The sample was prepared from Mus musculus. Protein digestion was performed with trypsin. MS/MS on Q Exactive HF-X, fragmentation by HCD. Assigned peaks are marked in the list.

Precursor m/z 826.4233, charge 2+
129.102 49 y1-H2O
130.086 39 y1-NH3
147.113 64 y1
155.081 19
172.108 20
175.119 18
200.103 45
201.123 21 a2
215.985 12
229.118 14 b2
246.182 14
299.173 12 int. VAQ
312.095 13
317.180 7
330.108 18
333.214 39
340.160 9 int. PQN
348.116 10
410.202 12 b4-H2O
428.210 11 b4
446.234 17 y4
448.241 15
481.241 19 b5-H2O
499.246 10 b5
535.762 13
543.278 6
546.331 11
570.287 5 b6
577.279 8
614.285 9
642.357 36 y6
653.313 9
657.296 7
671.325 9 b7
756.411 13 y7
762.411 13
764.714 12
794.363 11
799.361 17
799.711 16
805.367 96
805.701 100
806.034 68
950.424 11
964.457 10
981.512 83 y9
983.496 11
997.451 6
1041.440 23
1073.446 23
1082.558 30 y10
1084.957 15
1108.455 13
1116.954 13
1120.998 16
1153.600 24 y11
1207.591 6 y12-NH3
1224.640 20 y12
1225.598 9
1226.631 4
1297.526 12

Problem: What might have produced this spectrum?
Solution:
1) EVAQAATPQNPVNQGK, firm, 99%

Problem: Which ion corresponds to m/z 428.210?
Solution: The ion observed at m/z 428.210 is b4. It represents the first 4 residues (EVAQ), charge 1+.